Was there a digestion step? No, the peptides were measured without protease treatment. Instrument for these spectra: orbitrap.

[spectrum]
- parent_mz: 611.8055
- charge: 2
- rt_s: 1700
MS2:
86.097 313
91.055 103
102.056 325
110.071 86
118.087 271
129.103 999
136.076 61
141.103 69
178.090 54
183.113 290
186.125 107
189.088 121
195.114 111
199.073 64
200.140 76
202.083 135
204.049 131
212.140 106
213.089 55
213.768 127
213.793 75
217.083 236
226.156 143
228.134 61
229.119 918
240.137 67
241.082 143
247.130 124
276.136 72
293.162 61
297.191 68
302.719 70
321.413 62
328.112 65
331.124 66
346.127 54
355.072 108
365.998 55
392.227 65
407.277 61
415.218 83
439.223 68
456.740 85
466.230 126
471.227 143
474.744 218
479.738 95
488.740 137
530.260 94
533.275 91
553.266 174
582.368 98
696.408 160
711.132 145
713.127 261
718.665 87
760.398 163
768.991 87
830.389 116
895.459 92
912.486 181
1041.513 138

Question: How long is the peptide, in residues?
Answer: 10 residues.

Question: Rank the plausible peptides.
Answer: KM[Oxidation]KEINSEEV
Reliability: confident

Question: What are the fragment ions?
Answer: 86.097 is immonium L/I, 102.056 is immonium E, 118.087 is y1, 212.140 is b2-CH4SO, 229.119 is y2-H2O, 247.130 is y2, 276.136 is b2, 328.112 is int SEE-H2O, 331.124 is int NSE, 346.127 is int SEE, 415.218 is b7-H2O(2+), 479.738 is b8-H2O(2+), 488.740 is b8(2+), 533.275 is b4, 553.266 is b9(2+), 696.408 is b6-CH4SO, 760.398 is b6

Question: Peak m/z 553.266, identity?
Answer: Ion b9(2+) is the peak at m/z 553.266: the first 9 residues (KMKEINSEE), charge 2+.

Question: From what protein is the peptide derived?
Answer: N-acetyltransferase ESCO1 (ESCO1, Q5FWF5), residues 454 to 463.